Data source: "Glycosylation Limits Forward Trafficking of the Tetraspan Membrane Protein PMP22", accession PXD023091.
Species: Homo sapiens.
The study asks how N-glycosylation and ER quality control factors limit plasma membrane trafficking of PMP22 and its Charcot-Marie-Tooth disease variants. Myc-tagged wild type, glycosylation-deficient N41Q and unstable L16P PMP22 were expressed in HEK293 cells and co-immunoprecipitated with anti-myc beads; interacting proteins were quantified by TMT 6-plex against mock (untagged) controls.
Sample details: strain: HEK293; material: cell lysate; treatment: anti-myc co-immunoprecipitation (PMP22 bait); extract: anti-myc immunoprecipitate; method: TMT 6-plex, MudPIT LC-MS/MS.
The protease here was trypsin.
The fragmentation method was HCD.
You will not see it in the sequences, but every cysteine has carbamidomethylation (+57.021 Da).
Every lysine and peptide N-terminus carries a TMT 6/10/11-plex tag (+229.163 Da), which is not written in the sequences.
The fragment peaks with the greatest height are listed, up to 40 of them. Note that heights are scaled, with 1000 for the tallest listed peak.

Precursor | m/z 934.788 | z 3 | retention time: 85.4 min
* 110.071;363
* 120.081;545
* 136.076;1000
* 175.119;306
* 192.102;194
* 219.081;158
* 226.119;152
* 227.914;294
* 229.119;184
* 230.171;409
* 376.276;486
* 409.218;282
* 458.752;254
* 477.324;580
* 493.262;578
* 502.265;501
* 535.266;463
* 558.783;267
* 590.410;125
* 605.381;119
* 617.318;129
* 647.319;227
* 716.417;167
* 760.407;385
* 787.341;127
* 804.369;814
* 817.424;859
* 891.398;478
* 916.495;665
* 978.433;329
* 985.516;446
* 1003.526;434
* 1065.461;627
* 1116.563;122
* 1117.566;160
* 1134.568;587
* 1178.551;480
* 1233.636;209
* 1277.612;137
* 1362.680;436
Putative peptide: SESGGLGVSMVEYVLSSSPGDSCLR
Estimated confidence: almost certain
Modifications: only the fixed ones | Chemical formula: C114[13C]4H193N30[15N]O43S2 | Calculated mass: 2801.3415 Da | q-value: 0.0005 | Species: Homo sapiens | Observed mass: 2801.342 Da | Residues whose order the peaks leave open: S1-G5, P19-D21, S22-L24
Ions assigned: imm. Y at 136.076 | y(1) at 175.119 | int(SM) at 219.081 | int(VE) at 229.119 | intact tag at 230.171 | y(4) at 535.266 | b(5) at 647.319 | b(6) at 760.407 | y(7)-NH3 at 787.341 | y(7) at 804.369 | b(7) at 817.424 | y(8) at 891.398 | b(8) at 916.495 | y(9) at 978.433 | b(9)-H2O at 985.516 | b(9) at 1003.526 | y(10) at 1065.461 | b(10)-H2O at 1116.563 | b(10)-H2O isotope at 1117.566 | b(10) at 1134.568 | y(11) at 1178.551 | b(11) at 1233.636 | y(12) at 1277.612 | b(12) at 1362.680